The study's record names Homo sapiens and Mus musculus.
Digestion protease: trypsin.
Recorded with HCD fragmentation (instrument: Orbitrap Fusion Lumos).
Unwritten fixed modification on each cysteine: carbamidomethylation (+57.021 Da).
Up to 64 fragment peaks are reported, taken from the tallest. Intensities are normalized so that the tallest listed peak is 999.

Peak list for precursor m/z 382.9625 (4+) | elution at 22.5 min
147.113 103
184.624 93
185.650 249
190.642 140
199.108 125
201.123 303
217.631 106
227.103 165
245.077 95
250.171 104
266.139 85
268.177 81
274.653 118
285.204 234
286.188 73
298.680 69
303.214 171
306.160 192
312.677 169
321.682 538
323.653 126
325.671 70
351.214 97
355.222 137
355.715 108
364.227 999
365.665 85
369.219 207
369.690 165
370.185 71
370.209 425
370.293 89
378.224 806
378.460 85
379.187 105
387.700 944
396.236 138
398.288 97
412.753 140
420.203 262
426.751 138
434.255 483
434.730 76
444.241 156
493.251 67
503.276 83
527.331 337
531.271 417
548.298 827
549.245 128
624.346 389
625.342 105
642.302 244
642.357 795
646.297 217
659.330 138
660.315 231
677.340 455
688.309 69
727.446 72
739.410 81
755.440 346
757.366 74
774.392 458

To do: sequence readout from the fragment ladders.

With a charge of 4+, the precursor at m/z 382.9625 amounts to 1527.821 Da as a neutral molecule.

y series, reading in from the C-terminus, initial value water plus a proton (19.018):
y1 147.113: +128.095 = K
y2 303.214: +156.101 = R
y3 434.255: +131.041 = M
y4 548.298: +114.043 = N
y5 677.340: +129.042 = E
y6 774.392: +97.052 = P
MH+ minus the last y ion: 754.44 = a gap, left open

Beginning at a proton (1.007), read the b ions from the N-terminus:
b2 285.204: +284.197 = a gap, perhaps K + R
b3 398.288: +113.084 = L/I
b4 527.331: +129.043 = E
b5 642.357: +115.026 = D
b6 755.440: +113.083 = L/I

Partial sequence: <284.197>LEDLPENMRK. Read L as L or I.

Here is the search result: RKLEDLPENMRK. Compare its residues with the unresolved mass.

284.197 Da is RK, whose residues add up to 284.196.
Calculated mass 1527.819 Da; observed 1527.821 Da.

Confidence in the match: very high
Peaks accounted for: {"y1": 147.113, "b3-H2O++": 190.642, "int PE-CO": 199.108, "y3++": 217.631, "int PE": 227.103, "int ED": 245.077, "y4-NH3++": 266.139, "b2-NH3": 268.177, "y4++": 274.653, "b2": 285.204, "y2-NH3": 286.188, "y2": 303.214, "b5-H2O++": 312.677, "b5++": 321.682, "b6-H2O++": 369.219, "a3": 370.293, "b6++": 378.224, "p-H2O++++": 378.460, "y6-NH3++": 379.187, "y6++": 387.700, "b3": 398.288, "b7++": 426.751, "y3": 434.255, "y7++": 444.241, "b4": 527.331, "y4-NH3": 531.271, "y4": 548.298, "b5-H2O": 624.346, "b5": 642.357, "y5-H2O": 659.330, "y5-NH3": 660.315, "y5": 677.340, "a6": 727.446, "b6": 755.440, "y6-NH3": 757.366, "y6": 774.392}